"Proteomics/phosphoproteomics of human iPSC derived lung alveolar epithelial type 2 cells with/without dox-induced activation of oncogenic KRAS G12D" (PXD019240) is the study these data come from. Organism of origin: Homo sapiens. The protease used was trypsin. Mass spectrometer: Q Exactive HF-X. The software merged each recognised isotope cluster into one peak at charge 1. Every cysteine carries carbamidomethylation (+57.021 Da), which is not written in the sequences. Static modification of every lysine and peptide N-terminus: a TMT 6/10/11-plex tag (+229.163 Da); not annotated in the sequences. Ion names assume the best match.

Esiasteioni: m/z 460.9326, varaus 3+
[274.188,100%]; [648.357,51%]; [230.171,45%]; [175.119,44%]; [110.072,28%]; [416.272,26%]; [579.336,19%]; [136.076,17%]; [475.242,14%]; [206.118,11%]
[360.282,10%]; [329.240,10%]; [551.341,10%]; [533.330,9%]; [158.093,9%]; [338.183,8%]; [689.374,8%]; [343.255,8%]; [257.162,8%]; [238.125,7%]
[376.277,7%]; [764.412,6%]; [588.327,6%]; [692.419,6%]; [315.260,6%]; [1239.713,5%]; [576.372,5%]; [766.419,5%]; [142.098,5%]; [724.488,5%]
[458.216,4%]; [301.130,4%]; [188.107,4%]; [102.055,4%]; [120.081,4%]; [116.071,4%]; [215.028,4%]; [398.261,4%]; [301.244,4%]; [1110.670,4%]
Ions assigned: 175.12 y1; 338.18 y2; 475.24 y3; 238.13 y3^2+; 588.33 y4; 689.37 y5; 329.24 b1; 416.27 b2; 579.34 b3; 692.42 b4; 158.09 y1-NH3; 458.22 y3-NH3; 398.26 b2-H2O; 301.24 a1; 551.34 a3; 301.13 int. HY; 110.07 imm. H; 136.08 imm. Y; 230.17 whole tag
Best candidate: VSYLTIHYR
Confidence: firm
Modifications: only the fixed ones; Theoretical neutral mass: 1379.7764 Da; Source protein: RB-associated KRAB zinc finger protein (RBAK, Q9NYW8); Residues: 441-449; Protein's organism: Homo sapiens; Order taken from the database: none